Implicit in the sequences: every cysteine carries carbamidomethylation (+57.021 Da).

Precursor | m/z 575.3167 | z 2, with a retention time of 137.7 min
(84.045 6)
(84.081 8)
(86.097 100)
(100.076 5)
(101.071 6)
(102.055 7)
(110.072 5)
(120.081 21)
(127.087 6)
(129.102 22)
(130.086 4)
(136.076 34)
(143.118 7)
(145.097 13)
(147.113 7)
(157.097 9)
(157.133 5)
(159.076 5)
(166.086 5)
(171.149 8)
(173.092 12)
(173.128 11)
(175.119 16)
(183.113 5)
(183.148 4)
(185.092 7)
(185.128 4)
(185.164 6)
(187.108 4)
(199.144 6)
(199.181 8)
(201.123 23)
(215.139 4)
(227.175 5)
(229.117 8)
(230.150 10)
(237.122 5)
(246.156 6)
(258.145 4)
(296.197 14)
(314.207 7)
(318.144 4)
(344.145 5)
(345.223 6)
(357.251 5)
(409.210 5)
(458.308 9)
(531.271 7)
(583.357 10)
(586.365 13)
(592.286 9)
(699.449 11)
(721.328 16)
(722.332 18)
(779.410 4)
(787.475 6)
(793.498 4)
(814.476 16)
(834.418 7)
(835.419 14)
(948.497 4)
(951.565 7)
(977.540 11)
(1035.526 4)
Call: ATYDLQLVAR
Probability: 0.99
Also possible: -
Elemental formula: C51H84N14O16
Precursor error: -0.1 ppm
Bond coverage: 8 of 9
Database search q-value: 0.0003
Order taken from the database: A1-T2
Assignments: 175.119 -> y1+, 246.156 -> y2+, 345.223 -> y3+, 458.308 -> y4+, 586.365 -> y5+, 699.449 -> y6+, 814.476 -> y7+, 977.540 -> y8+, 173.092 -> b2+, 318.144 -> b3-H2O+, 145.097 -> a2+, 84.045 -> imm Q-NH3, 86.097 -> imm L/I, 101.071 -> imm Q, 136.076 -> imm Y

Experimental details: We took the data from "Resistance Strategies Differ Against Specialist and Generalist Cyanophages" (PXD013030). Sample details: organism: Synechococcus; treatment: cyanophage infection. The enzyme used for digestion was trypsin. Which instrument and fragmentation? Q Exactive and HCD.